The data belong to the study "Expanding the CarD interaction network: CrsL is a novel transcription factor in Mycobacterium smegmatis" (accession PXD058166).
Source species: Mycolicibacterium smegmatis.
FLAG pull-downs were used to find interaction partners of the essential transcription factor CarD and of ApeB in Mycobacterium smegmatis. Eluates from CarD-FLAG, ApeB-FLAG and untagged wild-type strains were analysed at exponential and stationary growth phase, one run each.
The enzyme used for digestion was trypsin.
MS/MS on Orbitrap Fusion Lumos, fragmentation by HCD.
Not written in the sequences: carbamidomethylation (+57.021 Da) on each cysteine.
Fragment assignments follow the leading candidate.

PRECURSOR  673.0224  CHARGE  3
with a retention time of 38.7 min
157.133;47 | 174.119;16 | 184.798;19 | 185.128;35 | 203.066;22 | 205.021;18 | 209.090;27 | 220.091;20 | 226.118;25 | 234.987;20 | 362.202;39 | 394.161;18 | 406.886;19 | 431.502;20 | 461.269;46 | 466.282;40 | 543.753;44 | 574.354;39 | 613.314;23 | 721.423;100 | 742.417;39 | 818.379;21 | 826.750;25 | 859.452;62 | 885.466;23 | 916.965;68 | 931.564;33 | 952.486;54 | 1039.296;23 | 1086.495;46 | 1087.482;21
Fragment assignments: 157.133 a2, 185.128 b2, 203.066 int. DS, 226.118 int. APG, 362.202 y3, 461.269 y4, 466.282 y8^2+, 543.753 b11^2+, 574.354 y5, 721.423 y6, 742.417 y14^2+, 818.379 b8, 859.452 y16^2+, 916.965 y17^2+, 931.564 y8, 952.486 y18^2+, 1086.495 b11
Candidate sequences:
  IADSM(ox)GRAPGNPLFIVSQK (99%)
Calculated monoisotopic mass: 2016.0462 Da | Bond coverage: 10 of 18 | From protein: Fatty acid synthase (MSMEI_4637, I7GCU8) | Protein positions: 2910-2928 | Stretches of unproven order: S4-M5, G6-A8, P9-N11, P12-L13, S17-K19